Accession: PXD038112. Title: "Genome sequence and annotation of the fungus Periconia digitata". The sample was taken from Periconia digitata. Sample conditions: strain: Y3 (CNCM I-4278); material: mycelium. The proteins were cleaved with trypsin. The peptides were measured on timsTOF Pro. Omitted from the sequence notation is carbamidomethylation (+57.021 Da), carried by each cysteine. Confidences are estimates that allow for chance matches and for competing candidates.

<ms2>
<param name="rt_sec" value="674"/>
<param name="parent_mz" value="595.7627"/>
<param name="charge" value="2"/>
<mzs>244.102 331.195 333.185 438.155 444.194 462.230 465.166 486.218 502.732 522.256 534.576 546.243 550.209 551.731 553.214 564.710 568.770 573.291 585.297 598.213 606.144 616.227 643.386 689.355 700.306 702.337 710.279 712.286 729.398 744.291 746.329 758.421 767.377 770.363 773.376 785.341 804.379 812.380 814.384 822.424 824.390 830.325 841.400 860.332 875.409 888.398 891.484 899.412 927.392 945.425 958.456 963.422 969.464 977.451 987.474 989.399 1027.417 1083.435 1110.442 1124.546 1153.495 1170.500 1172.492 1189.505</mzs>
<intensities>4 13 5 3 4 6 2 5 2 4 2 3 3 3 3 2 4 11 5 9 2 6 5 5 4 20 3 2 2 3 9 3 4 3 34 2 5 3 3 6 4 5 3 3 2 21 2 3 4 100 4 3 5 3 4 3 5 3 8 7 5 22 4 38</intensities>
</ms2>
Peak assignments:
y(3): 333.185
y(4): 462.230
y(9)^2: 502.732
b(6)-H2O: 598.213
b(6): 616.227
y(6): 689.355
b(7)-NH3: 712.286
y(7): 804.379
y(8): 875.409
First choice: EGEADNLESAR - very likely, 90%
Modifications: none
Molecular formula: C46H75N15O22
Intensity explained: 9%
Cleavages seen: 7 of 10
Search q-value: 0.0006
Source protein: Flavin reductase like domain-containing protein (PDIGIT_LOCUS11593, A0A9W4XRZ3)
Protein positions: 80-90
Species: Periconia digitata
Residues whose order the peaks leave open: E1-G2, S9-R11